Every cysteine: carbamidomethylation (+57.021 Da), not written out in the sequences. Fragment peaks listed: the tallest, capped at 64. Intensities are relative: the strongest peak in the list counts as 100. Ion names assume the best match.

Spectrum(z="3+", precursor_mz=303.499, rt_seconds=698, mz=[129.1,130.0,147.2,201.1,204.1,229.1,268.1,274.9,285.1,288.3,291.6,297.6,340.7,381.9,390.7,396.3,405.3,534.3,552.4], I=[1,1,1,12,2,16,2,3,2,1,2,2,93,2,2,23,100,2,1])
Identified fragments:
  201.1 a2
  229.1 b2
  274.9 b4++
  340.7 y5++
  396.3 y6-H2O++
  405.3 y6++
Shortlist:
#1 VEYRVDK [firm, 98%]
PTMs: none | Bond coverage: 3 of 6 | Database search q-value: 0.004 | Source protein: Large ribosomal subunit protein uL1 (rplA, Q06797) | Position in protein: 161-167 | Precursor neutral mass: 907.475 Da | Stretches of unproven order: Y3-R4, V5-K7

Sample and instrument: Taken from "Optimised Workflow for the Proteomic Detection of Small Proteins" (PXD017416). Sample origin: Bacillus subtilis subsp. subtilis str. 168. The sample: strain: 168 trp+; material: cells (intracellular proteins); extract: Lys-C digest; method: LTQ Orbitrap Elite, CID. Fragmentation | CID. Fragment m/z values are accurate only to about 0.5.